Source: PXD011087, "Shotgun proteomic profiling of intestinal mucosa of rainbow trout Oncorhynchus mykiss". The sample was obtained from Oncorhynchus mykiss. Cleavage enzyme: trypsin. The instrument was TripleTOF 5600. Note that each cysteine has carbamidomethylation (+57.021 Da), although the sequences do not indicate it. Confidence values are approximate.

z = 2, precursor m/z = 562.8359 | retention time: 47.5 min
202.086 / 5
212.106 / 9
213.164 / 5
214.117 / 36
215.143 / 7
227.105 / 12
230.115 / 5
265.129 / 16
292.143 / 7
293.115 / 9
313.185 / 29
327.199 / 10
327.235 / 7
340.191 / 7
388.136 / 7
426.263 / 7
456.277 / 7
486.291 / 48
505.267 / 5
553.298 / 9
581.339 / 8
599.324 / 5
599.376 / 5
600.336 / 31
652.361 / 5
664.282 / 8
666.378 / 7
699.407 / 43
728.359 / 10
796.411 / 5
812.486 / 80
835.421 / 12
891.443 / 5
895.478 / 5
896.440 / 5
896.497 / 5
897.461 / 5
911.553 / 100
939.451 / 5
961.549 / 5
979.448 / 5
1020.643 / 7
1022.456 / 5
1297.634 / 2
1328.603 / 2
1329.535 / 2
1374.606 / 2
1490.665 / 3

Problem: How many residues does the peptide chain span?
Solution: Length: 10 residues.

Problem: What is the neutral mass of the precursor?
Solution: 1123.657 Da = 2 × (m/z − 1.00728).

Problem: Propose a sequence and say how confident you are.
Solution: NVVLVNPEIK
Chance of being right: 0.99

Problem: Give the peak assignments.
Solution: [(214.117, "b2"), (313.185, "b3"), (327.199, "internal LVN"), (426.263, "b4"), (456.277, "y8(2+)"), (486.291, "y4"), (600.336, "y5"), (699.407, "y6"), (812.486, "y7"), (911.553, "y8"), (961.549, "b9-NH3")]